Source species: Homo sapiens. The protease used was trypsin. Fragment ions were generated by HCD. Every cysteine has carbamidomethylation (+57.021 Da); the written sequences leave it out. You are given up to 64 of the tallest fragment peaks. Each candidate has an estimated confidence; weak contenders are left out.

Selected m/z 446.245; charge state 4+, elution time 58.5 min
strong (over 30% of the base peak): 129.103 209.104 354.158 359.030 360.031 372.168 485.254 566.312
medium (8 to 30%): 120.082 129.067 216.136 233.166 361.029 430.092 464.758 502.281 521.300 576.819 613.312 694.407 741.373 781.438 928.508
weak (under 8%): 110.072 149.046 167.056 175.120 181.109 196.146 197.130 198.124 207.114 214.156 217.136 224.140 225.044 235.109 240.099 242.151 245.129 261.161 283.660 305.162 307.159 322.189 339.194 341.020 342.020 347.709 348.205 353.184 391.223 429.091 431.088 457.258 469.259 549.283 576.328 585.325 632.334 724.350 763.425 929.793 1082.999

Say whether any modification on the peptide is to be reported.
None.

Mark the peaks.
175.120  y1
322.189  y2
469.259  y3
566.312  y4
283.660  y4^2+
694.407  y5
347.709  y5^2+
781.438  y6
391.223  y6^2+
928.508  y7
464.758  y7^2+
521.300  y8^2+
585.325  y9^2+
209.104  b2
372.168  b3
485.254  b4
613.312  b5
307.159  b5^2+
741.373  b6
305.162  y2-NH3
549.283  y4-NH3
339.194  y5-NH3^2+
763.425  y6-H2O
576.328  y9-H2O^2+
576.819  y9-NH3^2+
354.158  b3-H2O
724.350  b6-NH3
181.109  a2
457.258  a4
198.124  int(SK-H2O)
207.114  int(AY-CO)
214.156  int(LQ-CO)
216.136  int(SK)
217.136  int(PF-CO)
233.166  int(LF-CO)
235.109  int(AY)
242.151  int(LQ)
245.129  int(PF)
261.161  int(LF)
110.072  H immonium
120.082  F immonium

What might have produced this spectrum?
HAYLQQLFSKPFFR
Certainty: confident, 99%
Close rivals: -

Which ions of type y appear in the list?
y1, y2, y3, y4, y5, y6, y7, y8 and y9.

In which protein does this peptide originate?
Chondroitin sulfate synthase 3 (CHSY3, Q70JA7), residues 560 to 573.

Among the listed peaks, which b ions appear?
b2, b3, b4, b5 and b6.